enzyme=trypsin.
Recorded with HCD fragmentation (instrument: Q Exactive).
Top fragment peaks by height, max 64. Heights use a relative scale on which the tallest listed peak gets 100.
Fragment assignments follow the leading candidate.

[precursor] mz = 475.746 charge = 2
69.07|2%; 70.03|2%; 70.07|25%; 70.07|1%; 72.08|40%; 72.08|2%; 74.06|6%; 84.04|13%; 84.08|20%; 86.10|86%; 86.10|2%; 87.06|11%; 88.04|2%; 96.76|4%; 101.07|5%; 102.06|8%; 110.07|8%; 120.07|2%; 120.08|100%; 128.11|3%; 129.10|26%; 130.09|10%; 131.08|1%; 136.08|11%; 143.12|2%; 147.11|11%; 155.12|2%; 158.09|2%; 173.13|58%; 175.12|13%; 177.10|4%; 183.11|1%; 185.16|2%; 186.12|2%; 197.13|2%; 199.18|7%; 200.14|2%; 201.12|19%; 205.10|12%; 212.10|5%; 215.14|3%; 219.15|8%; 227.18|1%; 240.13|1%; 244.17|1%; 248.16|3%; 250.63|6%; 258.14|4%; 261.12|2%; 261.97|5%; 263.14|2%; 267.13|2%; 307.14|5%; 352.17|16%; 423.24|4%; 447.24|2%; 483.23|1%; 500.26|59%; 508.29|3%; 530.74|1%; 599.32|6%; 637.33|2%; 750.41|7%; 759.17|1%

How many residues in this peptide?
Residues: 9.

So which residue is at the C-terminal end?
R, arginine.

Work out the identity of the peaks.
70.07: immonium P, 72.08: immonium V, 87.06: immonium N, 120.08: immonium F, 158.09: y1-NH3, 175.12: y1, 177.10: a2, 197.13: internal VP, 205.10: b2, 212.10: internal PN, 250.63: y5²⁺, 352.17: b3, 483.23: y5-NH3, 500.26: y5, 599.32: y6

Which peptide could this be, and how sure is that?
FGFVPNGGR
Probability: 0.95
Also possible: nothing close

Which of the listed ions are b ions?
b2 and b3.

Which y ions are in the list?
y1, y5 and y6.

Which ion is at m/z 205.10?
That's b2 at m/z 205.10, in other words the first 2 residues (FG), charge 1+.

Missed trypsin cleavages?
The peptide contains none.